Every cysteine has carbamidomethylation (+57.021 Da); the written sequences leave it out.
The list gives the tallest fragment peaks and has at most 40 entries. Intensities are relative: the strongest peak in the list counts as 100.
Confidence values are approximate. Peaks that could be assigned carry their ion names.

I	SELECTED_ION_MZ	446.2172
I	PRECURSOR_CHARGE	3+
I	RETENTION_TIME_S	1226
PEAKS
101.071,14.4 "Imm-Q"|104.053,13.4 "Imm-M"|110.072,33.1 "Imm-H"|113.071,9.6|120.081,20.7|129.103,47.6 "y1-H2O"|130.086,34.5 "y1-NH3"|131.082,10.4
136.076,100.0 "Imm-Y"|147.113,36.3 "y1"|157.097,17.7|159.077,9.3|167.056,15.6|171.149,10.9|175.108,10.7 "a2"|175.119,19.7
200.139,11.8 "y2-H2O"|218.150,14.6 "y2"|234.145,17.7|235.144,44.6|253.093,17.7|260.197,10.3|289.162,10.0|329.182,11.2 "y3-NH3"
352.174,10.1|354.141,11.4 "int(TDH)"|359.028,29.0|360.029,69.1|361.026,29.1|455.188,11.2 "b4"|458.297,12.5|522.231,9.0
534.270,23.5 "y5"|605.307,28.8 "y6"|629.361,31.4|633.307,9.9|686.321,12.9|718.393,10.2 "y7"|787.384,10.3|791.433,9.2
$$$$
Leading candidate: TTDHYLAGMQAK via the M+1 peak - high, 90%
Monoisotopic mass: 1334.6289 Da
Explained intensity: 48%
Backbone bonds with an ion: 6 of 11
Measured neutral mass: 1335.630 Da (M+1 peak)
Stretches of unproven order: T1-H4, G8-Q10

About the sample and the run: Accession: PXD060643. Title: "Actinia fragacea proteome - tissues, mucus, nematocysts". Organism(s): Actinia fragacea. The sample: extract: SDT buffer protein extract, trypsin digest. Digestion protease: trypsin. Data were collected with HCD fragmentation on Q Exactive HF.